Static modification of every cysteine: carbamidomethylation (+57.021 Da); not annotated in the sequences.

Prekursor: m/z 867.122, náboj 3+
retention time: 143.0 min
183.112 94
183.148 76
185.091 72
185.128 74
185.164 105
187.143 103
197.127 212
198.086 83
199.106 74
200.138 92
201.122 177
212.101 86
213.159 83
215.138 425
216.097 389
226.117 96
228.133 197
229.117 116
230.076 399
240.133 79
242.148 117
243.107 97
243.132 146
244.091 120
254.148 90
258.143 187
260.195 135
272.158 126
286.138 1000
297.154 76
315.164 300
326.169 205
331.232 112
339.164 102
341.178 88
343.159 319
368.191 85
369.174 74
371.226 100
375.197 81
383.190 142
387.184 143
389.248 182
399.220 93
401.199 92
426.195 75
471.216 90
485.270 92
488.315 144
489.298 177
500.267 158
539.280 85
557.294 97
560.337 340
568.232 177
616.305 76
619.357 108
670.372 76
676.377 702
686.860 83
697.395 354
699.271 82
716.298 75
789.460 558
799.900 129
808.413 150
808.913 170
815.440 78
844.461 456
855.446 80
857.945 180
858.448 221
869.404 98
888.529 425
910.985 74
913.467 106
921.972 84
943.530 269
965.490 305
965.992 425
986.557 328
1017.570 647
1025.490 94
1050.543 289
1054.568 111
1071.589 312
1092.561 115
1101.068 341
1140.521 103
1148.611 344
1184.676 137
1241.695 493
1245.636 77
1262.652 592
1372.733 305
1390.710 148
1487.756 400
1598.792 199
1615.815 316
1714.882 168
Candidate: GVEITGLSQVQDMGLQVFHAGTALK, 99%
Molecular formula: C114H187N31O36S; Bonds covered: 20 of 24; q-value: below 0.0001; Protein: Trifunctional purine biosynthetic protein adenosine-3 (GART, A0A671XRT1); Observed mass: 2598.344 Da; Stretches of unproven order: G1-E3, G21-T22, L24-K25
Peak annotations:
183.112  LS-H2O internal
185.128  AL internal
187.143  IT-CO internal
197.127  IT-H2O internal
198.086  SQ-H2O internal
200.138  QV-CO internal
201.122  LS internal
215.138  IT internal
216.097  SQ internal
228.133  QV internal
229.117  VE internal
242.148  LQ internal
243.132  EI internal
244.091  QD internal
258.143  a3
260.195  y2
272.158  y6-NH3²⁺
286.138  b3
297.154  SQV-H2O internal
315.164  SQV internal
331.232  y3
343.159  VQD internal
371.226  a4
375.197  QVF internal
399.220  b4
401.199  EITG internal
471.216  QVQD internal
489.298  y5
500.267  b5
539.280  b6-H2O
557.294  b6
560.337  y6
670.372  b7
697.395  y7
799.900  y15-NH3²⁺
808.413  y15²⁺
808.913  y15²⁺ 13C
844.461  y8
857.945  y16²⁺
858.448  y16²⁺ 13C
913.467  y17-NH3²⁺
921.972  y17²⁺
943.530  y9
965.490  y18²⁺
965.992  y18²⁺ 13C
1050.543  y20²⁺
1054.568  y10-NH3
1071.589  y10
1092.561  y21-NH3²⁺
1101.068  y21²⁺
1148.611  y22-H2O²⁺
1184.676  y11
1241.695  y12
1262.652  y24-H2O²⁺
1372.733  y13
1487.756  y14
1598.792  y15-NH3
1615.815  y15
1714.882  y16

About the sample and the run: This sample is of Sparus aurata origin. Recorded for this sample: material: skin mucus; treatment: hypoxia. For digestion, trypsin was used. What were the spectra measured on? Q Exactive.